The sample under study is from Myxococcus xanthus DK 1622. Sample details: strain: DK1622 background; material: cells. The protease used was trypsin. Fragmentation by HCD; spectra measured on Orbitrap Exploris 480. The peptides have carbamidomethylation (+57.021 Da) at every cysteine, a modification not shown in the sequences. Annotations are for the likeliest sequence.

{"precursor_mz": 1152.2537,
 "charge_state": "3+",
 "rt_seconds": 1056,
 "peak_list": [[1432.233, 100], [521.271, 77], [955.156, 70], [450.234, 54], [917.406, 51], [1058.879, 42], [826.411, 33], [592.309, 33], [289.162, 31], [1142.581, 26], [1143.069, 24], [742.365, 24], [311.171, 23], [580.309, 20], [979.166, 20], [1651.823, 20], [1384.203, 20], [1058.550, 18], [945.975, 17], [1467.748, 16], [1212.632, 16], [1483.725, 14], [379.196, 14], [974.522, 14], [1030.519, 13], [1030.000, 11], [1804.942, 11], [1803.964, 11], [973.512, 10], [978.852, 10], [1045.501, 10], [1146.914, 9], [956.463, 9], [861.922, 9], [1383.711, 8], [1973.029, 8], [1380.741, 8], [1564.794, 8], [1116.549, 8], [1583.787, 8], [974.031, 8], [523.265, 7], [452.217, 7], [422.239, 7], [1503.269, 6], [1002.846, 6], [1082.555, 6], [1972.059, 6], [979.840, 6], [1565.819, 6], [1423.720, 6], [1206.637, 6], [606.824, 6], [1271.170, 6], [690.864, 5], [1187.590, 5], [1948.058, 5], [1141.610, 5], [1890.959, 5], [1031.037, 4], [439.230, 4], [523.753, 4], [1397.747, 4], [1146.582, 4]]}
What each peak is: 289.162: y2 | 917.406: y10 | 1045.501: y11 | 523.265: y11(2+) | 1116.549: y12 | 1187.590: y13 | 1483.725: y16 | 742.365: y16(2+) | 1651.823: y18 | 826.411: y18(2+) | 861.922: y19(2+) | 1890.959: y21 | 945.975: y21(2+) | 1030.000: y23(2+) | 1142.581: y25(2+) | 1206.637: y26(2+) | 1383.711: y29(2+) | 1432.233: y30(2+) | 1467.748: y31(2+) | 1503.269: y32(2+) | 379.196: b4 | 450.234: b5 | 521.271: b6 | 592.309: b7 | 1564.794: b16 | 1803.964: b19 | 1972.059: b21 | 1583.787: b35(2+) | 1423.720: y30-NH3(2+) | 422.239: a5 | 1146.582: p-NH3(3+) | 311.171: internal APAA | 439.230: internal PQAAA | 452.217: internal PPEQ | 580.309: internal PPEQK | 1146.914: p-NH3(3+) 13C | 1384.203: y29(2+) 13C
Likeliest peptide: [Gln->pyro-Glu]-QVAPAAAPPEQKPQPAPAAPAPQAAAKPASSGGGDNR, highly likely, 90%
PTMs: cyclisation to pyroglutamate on the N-terminus; Elemental formula: C149H236N46O49; Calculated monoisotopic mass: 3453.7389 Da; Bond coverage: 17 of 36; Protein match: Acetyltransferase component of pyruvate dehydrogenase complex (pdhC, Q1D8Y6); Protein positions: 88-124; Organism: Myxococcus xanthus